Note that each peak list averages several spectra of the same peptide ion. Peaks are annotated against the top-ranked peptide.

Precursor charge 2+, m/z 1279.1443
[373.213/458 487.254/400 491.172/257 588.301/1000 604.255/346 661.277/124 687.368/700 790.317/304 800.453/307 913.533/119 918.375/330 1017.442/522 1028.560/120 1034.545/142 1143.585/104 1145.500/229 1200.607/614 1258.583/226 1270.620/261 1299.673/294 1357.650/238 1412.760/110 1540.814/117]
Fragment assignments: 373.213 is y3 | 487.254 is y4 | 491.172 is b4 | 588.301 is y5 | 604.255 is b5 | 661.277 is b6 | 687.368 is y6 | 790.317 is b7 | 800.453 is y7 | 913.533 is y8 | 918.375 is b8 | 1017.442 is b9 | 1028.560 is y9 | 1143.585 is y10 | 1145.500 is b10 | 1200.607 is y11 | 1258.583 is b11 | 1270.620 is p-NH3^2 | 1299.673 is y12 | 1357.650 is b12 | 1412.760 is y13 | 1540.814 is y14
Top candidate: MTEEIGEQVQIVGDDLLVTNPTR
Confidence in the match: confident, 99%
Chemical formula: C108H181N29O40S
Theoretical neutral mass: 2556.2741 Da
Intensity explained: 98%
Protein match: Enolase 2 (ENO2, P42895)
Position in protein: 316-338
Protein's organism: Zea mays

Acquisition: The sample derives from Zea mays. Fragmentation mode: CID.